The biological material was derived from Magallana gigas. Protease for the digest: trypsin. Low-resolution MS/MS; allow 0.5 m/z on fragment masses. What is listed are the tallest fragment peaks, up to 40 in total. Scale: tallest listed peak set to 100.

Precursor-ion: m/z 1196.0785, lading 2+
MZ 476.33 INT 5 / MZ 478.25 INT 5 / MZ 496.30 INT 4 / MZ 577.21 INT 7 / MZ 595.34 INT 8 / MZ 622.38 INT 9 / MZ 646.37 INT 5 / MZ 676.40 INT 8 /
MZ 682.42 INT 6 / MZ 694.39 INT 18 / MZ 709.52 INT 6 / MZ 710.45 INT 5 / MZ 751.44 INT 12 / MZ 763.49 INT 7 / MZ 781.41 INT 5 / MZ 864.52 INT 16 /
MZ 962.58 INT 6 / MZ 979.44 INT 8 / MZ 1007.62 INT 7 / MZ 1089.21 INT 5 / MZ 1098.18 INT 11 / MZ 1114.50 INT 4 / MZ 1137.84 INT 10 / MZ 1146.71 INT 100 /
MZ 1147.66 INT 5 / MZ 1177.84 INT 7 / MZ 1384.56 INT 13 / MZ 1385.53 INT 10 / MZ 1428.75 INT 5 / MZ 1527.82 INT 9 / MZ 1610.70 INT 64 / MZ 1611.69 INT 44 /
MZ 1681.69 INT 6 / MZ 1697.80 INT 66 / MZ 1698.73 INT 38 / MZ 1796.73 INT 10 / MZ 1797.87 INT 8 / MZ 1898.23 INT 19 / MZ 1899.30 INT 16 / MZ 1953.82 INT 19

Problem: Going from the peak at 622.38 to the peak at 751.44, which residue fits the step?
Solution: Spacing 129.06 -> glutamate (E), residue mass 129.04.

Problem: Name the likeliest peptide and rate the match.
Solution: VPPSITVSPEGGYQDIETTNMR, 0.99

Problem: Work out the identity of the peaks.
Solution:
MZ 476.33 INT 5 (b5-H2O) / MZ 478.25 INT 5 (unknown) / MZ 496.30 INT 4 (unknown) / MZ 577.21 INT 7 (b6-H2O) / MZ 595.34 INT 8 (b6) / MZ 622.38 INT 9 (y5) / MZ 646.37 INT 5 (unknown) / MZ 676.40 INT 8 (b7-H2O) /
MZ 682.42 INT 6 (unknown) / MZ 694.39 INT 18 (b7) / MZ 709.52 INT 6 (unknown) / MZ 710.45 INT 5 (unknown) / MZ 751.44 INT 12 (y6) / MZ 763.49 INT 7 (b8-H2O) / MZ 781.41 INT 5 (b8) / MZ 864.52 INT 16 (y7) /
MZ 962.58 INT 6 (y8-NH3) / MZ 979.44 INT 8 (y8) / MZ 1007.62 INT 7 (b10) / MZ 1089.21 INT 5 (y20-H2O^2+) / MZ 1098.18 INT 11 (y20^2+) / MZ 1114.50 INT 4 (unknown) / MZ 1137.84 INT 10 (y21-H2O^2+) / MZ 1146.71 INT 100 (y21^2+) /
MZ 1147.66 INT 5 (unknown) / MZ 1177.84 INT 7 (unknown) / MZ 1384.56 INT 13 (y12) / MZ 1385.53 INT 10 (y12 isotope) / MZ 1428.75 INT 5 (unknown) / MZ 1527.82 INT 9 (b15) / MZ 1610.70 INT 64 (y14) / MZ 1611.69 INT 44 (y14 isotope) /
MZ 1681.69 INT 6 (unknown) / MZ 1697.80 INT 66 (y15) / MZ 1698.73 INT 38 (y15 isotope) / MZ 1796.73 INT 10 (y16) / MZ 1797.87 INT 8 (y16 isotope) / MZ 1898.23 INT 19 (unknown) / MZ 1899.30 INT 16 (unknown) / MZ 1953.82 INT 19 (b19-H2O)